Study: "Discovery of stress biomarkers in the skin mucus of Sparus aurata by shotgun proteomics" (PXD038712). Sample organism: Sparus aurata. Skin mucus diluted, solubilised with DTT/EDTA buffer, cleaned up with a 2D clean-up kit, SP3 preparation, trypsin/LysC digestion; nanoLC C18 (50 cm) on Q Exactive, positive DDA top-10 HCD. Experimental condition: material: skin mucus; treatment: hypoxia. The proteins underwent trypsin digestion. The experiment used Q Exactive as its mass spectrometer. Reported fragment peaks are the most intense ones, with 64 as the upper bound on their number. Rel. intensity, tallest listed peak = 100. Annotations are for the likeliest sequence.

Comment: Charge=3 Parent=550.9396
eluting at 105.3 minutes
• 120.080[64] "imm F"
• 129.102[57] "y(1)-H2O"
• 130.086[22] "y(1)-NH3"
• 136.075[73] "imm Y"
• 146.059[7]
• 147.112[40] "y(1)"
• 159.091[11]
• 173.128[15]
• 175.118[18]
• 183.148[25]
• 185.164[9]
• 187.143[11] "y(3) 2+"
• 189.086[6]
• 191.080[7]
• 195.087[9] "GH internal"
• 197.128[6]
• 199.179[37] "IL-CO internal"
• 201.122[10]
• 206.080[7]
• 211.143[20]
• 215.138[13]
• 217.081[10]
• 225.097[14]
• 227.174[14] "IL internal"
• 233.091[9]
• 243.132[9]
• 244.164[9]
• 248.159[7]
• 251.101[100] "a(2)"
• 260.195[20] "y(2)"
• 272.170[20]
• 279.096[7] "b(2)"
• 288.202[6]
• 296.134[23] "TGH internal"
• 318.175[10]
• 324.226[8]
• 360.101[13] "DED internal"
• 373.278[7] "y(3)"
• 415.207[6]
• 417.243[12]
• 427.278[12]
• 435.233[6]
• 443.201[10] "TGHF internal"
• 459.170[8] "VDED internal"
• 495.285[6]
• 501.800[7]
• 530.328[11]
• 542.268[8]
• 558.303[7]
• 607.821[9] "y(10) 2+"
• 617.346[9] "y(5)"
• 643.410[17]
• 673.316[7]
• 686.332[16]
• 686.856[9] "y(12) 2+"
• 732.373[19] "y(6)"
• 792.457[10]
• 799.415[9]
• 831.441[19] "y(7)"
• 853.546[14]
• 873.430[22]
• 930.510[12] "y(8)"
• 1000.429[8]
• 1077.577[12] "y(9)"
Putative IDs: {"DYTGHFVVDEDILK": "99%"}
PTMs: none | Molecular formula: C75H111N17O25 | Calculated monoisotopic mass: 1649.7937 Da | Bond coverage: 10 of 13 | Protein: Hydroxysteroid dehydrogenase-like protein 2 (HSDL2, A0A671W370) | Position in protein: 258-271 | Organism: Sparus aurata | Observed mass: 1649.797 Da | Stretches of unproven order: D1-Y2, T3-G4, E10-D11